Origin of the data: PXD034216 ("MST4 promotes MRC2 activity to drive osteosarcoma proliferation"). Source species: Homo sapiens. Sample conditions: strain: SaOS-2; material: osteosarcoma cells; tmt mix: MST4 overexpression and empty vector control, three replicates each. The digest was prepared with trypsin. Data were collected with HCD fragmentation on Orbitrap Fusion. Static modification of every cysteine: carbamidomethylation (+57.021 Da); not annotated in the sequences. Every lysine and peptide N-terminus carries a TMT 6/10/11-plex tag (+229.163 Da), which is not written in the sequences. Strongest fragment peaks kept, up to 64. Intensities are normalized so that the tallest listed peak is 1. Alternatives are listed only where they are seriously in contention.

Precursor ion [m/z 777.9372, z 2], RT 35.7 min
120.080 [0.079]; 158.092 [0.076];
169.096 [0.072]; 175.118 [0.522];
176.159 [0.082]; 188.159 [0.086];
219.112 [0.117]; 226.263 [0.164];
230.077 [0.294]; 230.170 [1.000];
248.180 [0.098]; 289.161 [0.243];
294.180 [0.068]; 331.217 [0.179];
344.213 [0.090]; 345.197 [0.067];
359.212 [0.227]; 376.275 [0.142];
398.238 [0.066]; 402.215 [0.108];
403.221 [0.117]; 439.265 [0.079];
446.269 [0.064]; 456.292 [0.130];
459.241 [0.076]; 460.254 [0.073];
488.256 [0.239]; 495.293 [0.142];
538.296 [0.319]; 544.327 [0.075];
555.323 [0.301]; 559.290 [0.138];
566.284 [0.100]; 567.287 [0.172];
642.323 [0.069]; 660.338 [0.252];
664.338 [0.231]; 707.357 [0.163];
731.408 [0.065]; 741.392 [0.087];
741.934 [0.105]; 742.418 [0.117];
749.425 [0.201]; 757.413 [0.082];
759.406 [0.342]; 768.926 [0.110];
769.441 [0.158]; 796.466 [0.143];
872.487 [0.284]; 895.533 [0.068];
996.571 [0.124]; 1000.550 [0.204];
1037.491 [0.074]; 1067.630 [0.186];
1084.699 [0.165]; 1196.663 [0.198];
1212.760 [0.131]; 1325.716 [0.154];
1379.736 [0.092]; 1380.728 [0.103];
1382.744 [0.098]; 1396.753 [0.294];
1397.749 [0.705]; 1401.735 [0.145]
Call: EEATVLQPPVSR (very high)
Formula: C65[13C]4H116N17[15N]O22
Calculated mass: 1553.8616 Da
Matched intensity: 46%
Bonds covered: 8 of 11
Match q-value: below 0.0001
Protein: Pentatricopeptide repeat-containing protein 1, mitochondrial (PTCD1, O75127)
Species: Homo sapiens
Annotation:
230.170  whole tag
175.118  y(1)
759.406  b(5)
538.296  y(5)-NH3
555.323  y(5)
872.487  b(6)
660.338  b(4)
488.256  b(2)
359.212  b(1)
1000.550  b(7)
1196.663  y(11)
331.217  a(1)
796.466  y(7)
559.290  b(3)
768.926  prec-H2O^2
741.392  b(5)-H2O
439.265  y(8)-H2O^2
158.092  y(1)-NH3
460.254  a(2)
642.323  b(4)-H2O
294.180  int PPV
895.533  y(8)
731.408  a(5)